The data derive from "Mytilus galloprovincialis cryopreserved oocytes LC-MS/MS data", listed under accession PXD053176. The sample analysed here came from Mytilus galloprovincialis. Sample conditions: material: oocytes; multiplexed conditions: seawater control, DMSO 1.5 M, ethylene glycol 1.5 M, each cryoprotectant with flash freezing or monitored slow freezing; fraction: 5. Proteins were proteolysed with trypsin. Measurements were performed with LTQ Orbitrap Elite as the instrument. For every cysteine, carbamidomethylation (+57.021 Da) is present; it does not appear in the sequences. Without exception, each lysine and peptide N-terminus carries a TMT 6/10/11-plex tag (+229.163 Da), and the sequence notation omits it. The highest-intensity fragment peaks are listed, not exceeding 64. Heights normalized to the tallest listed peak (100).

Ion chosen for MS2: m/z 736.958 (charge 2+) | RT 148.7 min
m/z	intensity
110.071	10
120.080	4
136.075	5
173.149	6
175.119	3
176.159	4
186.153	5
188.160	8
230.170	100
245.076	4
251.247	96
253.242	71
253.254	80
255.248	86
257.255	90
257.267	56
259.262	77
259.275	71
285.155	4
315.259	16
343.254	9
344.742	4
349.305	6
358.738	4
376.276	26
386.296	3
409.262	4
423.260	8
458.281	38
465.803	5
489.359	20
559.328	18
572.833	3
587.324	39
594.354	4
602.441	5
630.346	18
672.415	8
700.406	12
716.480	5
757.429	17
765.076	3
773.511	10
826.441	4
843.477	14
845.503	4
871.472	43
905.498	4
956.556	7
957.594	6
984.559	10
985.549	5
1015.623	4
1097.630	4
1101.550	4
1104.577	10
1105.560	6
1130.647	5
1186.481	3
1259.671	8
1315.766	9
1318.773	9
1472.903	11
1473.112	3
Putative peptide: IDEIGNILK
How sure: high, 99%
Theoretical neutral mass: 1471.9016 Da; Share of listed intensity explained: 34%; Cleavages seen: 8 of 8; From protein: Protocadherin Fat 4 (MGAL_10B040811, A0A8B6CNR6); Position in protein: 3221-3229; Protein's organism: Mytilus galloprovincialis; Measured neutral mass: 1471.901 Da
Fragment matches: 230.170 -> tag ion, 285.155 -> int IGN, 315.259 -> a1, 343.254 -> b1, 376.276 -> y1, 458.281 -> b2, 489.359 -> y2, 559.328 -> a3, 587.324 -> b3, 602.441 -> y3, 672.415 -> a4, 700.406 -> b4, 716.480 -> y4, 757.429 -> b5, 773.511 -> y5, 843.477 -> a6, 871.472 -> b6, 956.556 -> a7, 984.559 -> b7, 1015.623 -> y7, 1097.630 -> b8, 1130.647 -> y8, 1472.903 -> precursor